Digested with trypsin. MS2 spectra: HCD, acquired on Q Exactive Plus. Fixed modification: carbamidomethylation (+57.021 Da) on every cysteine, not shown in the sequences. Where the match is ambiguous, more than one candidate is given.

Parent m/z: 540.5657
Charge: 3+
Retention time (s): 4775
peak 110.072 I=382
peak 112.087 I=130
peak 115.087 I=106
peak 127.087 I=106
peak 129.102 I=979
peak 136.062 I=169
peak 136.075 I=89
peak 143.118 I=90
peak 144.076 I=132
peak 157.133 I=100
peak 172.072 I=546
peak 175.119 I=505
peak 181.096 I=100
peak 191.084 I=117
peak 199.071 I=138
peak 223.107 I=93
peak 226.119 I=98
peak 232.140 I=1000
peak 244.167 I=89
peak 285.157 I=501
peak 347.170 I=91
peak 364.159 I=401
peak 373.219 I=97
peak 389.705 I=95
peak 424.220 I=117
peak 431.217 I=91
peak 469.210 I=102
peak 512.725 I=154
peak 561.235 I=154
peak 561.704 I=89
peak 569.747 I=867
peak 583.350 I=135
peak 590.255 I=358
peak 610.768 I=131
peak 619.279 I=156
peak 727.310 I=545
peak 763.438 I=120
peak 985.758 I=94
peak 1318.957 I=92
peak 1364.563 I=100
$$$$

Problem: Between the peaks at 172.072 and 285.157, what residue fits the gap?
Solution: Here the gap is 113.085, a match for leucine or isoleucine (L/I) with its residue mass of 113.084.

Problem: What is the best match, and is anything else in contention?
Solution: NGLVNS(ph)EVHNEDGR - confident, 99%

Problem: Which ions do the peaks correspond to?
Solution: 175.119: y1 +R, 232.140: y2 +G, 347.170: y3 +D, 590.255: y5 +NE, 727.310: y6 +H, 364.159: y6++, 561.704: y9++ +S(ph)EV, 172.072: b2 +NG, 285.157: b3 +L, 469.210: y8-H2O++, 512.725: y9-H3PO4++, 569.747: y10-H3PO4++, 619.279: y11-H3PO4++, 144.076: a2, 110.072: imm. H, 112.087: imm. R-NH3